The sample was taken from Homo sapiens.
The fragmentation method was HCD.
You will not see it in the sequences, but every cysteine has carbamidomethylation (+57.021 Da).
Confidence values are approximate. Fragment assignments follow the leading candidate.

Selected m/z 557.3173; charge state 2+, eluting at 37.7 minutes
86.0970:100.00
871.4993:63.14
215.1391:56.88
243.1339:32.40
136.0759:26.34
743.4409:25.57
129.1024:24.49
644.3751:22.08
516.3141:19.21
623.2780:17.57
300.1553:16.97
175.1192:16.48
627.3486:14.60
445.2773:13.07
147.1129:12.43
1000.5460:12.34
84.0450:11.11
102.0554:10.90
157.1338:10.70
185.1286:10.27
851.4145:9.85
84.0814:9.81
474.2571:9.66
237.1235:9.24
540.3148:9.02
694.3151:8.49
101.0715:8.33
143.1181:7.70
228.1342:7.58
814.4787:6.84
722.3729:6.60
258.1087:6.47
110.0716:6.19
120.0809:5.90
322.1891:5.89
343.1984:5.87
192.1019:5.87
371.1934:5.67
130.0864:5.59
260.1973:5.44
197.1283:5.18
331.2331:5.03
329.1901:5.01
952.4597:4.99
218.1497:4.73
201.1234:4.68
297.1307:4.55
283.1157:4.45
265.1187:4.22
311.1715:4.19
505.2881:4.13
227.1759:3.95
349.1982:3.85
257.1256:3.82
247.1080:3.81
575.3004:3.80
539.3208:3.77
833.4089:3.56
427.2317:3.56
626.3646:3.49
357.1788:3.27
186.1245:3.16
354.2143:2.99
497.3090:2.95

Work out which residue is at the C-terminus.
The residue is lysine (K).

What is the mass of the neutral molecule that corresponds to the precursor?
By the relation M = (m/z − 1.00728) × 2, M is 1112.620 Da.

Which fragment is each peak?
147.1129 y1 | 260.1973 y2 | 445.2773 y4 | 516.3141 y5 | 644.3751 y6 | 743.4409 y7 | 814.4787 y8 | 871.4993 y9 | 1000.5460 y10 | 243.1339 b2 | 300.1553 b3 | 371.1934 b4 | 129.1024 y1-H2O | 130.0864 y1-NH3 | 627.3486 y6-NH3 | 215.1391 a2 | 343.1984 a4 | 228.1342 int. VQ | 257.1256 int. QAG | 258.1087 int. EGA | 357.1788 int. EGAV | 84.0450 imm E-H2O | 84.0814 imm K-NH3 | 86.0970 imm L/I | 101.0715 imm Q | 102.0554 imm E

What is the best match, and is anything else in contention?
LEGAVQAGQLK, near certain, 99%

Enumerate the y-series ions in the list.
y1, y2, y4, y5, y6, y7, y8, y9 and y10.

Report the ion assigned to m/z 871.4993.
m/z 871.4993 is labelled y9, which refers to the last 9 residues (GAVQAGQLK), charge 1+.

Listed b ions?
b2, b3 and b4.

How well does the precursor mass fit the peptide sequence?
The error is +1.0 ppm relative to the theoretical m/z of 557.3168.